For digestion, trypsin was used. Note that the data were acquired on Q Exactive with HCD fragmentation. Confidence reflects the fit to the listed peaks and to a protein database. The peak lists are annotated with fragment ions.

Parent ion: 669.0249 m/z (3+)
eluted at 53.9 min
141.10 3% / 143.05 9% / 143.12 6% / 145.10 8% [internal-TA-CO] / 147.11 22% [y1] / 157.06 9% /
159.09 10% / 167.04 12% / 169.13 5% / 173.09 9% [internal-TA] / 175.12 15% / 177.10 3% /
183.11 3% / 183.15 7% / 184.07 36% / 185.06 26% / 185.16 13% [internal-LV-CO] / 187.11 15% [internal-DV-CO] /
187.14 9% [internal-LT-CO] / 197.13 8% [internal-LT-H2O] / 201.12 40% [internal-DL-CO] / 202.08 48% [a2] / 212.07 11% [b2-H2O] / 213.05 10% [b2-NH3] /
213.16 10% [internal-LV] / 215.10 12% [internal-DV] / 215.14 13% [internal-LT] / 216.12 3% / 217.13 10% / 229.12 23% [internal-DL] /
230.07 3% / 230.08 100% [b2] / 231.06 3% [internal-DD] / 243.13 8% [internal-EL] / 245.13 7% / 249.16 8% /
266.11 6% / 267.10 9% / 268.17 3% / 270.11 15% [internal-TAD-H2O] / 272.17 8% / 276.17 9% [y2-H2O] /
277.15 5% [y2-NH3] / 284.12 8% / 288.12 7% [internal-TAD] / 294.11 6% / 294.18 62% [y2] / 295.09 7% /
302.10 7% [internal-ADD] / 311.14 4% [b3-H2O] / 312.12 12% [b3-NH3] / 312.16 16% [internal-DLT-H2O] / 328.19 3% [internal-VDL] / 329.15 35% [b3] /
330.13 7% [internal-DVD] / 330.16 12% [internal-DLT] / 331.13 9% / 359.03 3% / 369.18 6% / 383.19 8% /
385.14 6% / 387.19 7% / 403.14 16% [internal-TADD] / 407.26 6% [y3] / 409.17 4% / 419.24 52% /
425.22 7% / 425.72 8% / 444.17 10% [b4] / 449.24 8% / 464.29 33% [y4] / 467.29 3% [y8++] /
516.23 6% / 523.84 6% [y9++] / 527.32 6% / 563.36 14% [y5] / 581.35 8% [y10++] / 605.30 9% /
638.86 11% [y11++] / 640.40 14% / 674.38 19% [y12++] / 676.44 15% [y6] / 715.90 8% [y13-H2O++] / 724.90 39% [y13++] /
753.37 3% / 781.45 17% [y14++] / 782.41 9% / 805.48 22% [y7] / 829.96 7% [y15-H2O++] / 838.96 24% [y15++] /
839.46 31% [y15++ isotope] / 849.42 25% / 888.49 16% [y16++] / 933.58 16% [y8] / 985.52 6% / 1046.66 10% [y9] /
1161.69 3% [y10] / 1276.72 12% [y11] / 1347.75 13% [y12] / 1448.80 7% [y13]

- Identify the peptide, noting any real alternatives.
  1. NDVDLTADDLKELVGIFK	very strong, 99%

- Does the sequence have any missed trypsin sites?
  Yes, 1: after K11.

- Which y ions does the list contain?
  y1, y2, y3, y4, y5, y6, y7, y8, y9, y10, y11, y12, y13, y14, y15 and y16.

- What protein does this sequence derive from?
  Pyruvate, phosphate dikinase (C4N25_08615, A0A329TLV4, Faecalibacterium prausnitzii), residues 175 to 192 (not unique: other genes encoding it, 2).

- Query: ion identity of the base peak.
  Identity of m/z 230.08: b2 - the first 2 residues (ND), charge 1+.